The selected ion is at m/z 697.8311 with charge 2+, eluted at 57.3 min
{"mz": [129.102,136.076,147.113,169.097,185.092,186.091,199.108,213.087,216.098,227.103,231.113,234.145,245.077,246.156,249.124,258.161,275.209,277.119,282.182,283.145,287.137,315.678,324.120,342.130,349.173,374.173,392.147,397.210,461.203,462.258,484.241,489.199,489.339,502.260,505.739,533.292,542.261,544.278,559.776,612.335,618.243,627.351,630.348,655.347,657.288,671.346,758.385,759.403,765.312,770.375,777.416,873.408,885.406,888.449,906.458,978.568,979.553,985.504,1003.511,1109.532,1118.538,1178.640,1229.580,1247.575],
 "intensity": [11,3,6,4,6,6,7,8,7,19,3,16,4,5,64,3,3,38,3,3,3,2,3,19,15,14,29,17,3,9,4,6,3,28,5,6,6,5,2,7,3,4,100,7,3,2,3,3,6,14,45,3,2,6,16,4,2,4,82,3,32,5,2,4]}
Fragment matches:
y1	147.113
y2	234.145
y3	349.173
y4	462.258
y5	533.292
y6	630.348
y6 2+	315.678
y7	777.416
y8	906.458
y9	1003.511
y9 2+	502.260
y10	1118.538
y10 2+	559.776
y11	1247.575
b2	277.119
b3	392.147
b4	489.199
b5	618.243
b6	765.312
y1-H2O	129.102
y6-H2O	612.335
y7-H2O	759.403
y8-H2O	888.449
y9-H2O	985.504
y11-H2O	1229.580
a2	249.124
a4	461.203
internal PA	169.097
internal DP-CO	185.092
internal PE-CO	199.108
internal DP	213.087
internal PE	227.103
internal ED	245.077
internal PAI	282.182
internal EDP-H2O	324.120
internal EDP	342.130
internal PEF	374.173
internal PAID	397.210
internal PAIDS	484.241
internal PEFPA	542.261
internal PEFPAI	655.347
First choice: FEDPEFPAIDSK (secure)
Modifications: none
Matched intensity: 88%
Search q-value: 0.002

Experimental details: The protein sample was treated with trypsin for digestion. Spectrometer: Orbitrap Fusion Lumos.